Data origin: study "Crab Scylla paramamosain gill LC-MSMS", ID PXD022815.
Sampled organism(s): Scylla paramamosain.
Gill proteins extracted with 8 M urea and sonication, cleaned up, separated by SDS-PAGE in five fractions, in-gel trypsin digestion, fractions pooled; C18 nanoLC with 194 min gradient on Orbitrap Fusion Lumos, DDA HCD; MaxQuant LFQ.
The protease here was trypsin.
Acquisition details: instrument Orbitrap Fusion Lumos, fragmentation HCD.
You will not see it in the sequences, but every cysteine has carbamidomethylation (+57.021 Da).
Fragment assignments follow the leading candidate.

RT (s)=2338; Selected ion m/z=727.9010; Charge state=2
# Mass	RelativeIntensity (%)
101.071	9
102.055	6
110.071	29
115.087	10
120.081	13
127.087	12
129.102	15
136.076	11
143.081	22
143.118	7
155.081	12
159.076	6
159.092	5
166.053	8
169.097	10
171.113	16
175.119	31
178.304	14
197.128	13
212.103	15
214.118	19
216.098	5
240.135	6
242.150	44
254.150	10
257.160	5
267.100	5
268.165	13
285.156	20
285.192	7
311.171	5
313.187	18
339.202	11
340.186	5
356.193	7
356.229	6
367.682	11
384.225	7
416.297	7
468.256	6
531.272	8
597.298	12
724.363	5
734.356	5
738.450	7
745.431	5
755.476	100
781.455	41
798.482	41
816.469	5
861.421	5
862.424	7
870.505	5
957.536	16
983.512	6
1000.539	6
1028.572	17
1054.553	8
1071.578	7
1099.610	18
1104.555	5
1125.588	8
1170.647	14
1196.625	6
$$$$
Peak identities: no assignments
Peptide: unknown
Observed mass: 1453.787 Da